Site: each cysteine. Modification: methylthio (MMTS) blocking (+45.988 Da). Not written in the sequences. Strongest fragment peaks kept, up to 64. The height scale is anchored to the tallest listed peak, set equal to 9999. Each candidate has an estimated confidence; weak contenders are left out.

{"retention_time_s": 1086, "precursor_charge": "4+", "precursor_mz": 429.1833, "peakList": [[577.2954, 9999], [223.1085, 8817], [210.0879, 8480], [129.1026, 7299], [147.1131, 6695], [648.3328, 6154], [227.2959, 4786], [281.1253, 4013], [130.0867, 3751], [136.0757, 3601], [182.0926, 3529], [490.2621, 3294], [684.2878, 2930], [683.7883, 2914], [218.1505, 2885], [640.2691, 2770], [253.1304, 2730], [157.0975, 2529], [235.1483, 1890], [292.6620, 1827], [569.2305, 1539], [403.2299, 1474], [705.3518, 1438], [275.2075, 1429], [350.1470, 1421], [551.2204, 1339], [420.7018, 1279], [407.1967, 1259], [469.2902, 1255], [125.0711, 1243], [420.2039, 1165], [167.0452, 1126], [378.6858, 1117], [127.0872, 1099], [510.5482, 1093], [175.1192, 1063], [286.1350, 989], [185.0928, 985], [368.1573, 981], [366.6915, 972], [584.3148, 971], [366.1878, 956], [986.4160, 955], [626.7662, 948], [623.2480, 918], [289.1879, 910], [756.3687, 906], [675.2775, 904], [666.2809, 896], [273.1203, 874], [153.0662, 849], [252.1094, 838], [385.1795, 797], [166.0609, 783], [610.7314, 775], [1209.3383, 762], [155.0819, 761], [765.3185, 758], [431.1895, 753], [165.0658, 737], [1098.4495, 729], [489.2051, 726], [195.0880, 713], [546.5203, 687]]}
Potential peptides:
1. PSYGGHEDDGDDGHKK (99%)
Mods: none | Monoisotopic mass: 1712.7027 Da | Error: +0.8 ppm | Intensity explained: 34% | Precursor neutral mass: 1712.704 Da | Stretches of unproven order: P1-S2, H6-E7, G10-D11, G13-H14
Annotation: 129.10 = y1-H2O; 130.09 = y1-NH3; 136.08 = imm. Y; 147.11 = y1; 157.10 = a2; 185.09 = b2; 235.15 = y4²⁺; 252.11 = int. GGH; 275.21 = y2; 292.66 = y5²⁺; 378.69 = y7²⁺; 469.29 = y4; 510.55 = y14³⁺; 584.31 = y5; 626.77 = y11²⁺; 675.28 = y13-NH3²⁺; 683.79 = y13²⁺; 684.29 = y13²⁺ iso1; 756.37 = y7; 765.32 = y14²⁺; 986.42 = y9

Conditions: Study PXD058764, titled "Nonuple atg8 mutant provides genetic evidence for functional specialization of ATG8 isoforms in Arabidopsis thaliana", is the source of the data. Organism of origin: Arabidopsis thaliana. Recorded for this sample: strain: Col-0; material: seedlings, 7-day-old; extract: streptavidin pull-down of biotinylated proteins, on-bead trypsin digest. For digestion, trypsin was used. Tandem mass spectra were obtained on Orbitrap Exploris 480 by means of HCD fragmentation.